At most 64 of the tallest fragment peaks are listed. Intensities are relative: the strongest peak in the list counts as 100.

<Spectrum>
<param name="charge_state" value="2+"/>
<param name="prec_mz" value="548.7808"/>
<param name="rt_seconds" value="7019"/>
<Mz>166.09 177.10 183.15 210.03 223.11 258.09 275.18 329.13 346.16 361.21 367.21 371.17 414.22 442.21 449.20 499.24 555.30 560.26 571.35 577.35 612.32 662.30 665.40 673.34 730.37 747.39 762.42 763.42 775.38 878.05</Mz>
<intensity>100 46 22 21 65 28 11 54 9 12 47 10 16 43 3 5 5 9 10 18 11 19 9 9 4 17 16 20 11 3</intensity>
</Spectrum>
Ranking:
* LPC(cam)AIGYVGF: 0.99
PTMs: carbamidomethylation on C3
Mass error: +4.3 ppm
Matched intensity: 62%
From protein: Complement factor H (LOC106595673, A0ABM3CBC1)
Precursor neutral mass: 1095.547 Da
Peak assignments:
| m/z | ion |
|---|---|
| 166.09 | y_1 |
| 183.15 | a_2 |
| 223.11 | y_2 |
| 258.09 | int(PC(cam)) |
| 329.13 | int(PC(cam)A) |
| 371.17 | b_3 |
| 414.22 | a_4 |
| 442.21 | b_4 |
| 499.24 | int(PC(cam)AIG) |
| 555.30 | b_5 |
| 612.32 | b_6 |
| 662.30 | int(PC(cam)AIGY) |
| 747.39 | a_7 |
| 775.38 | b_7 |

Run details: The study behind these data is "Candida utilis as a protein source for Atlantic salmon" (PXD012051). Source organism: Salmo salar. Sample conditions: material: blood plasma. The digest was prepared with trypsin. Mass spectrometer used: Q Exactive.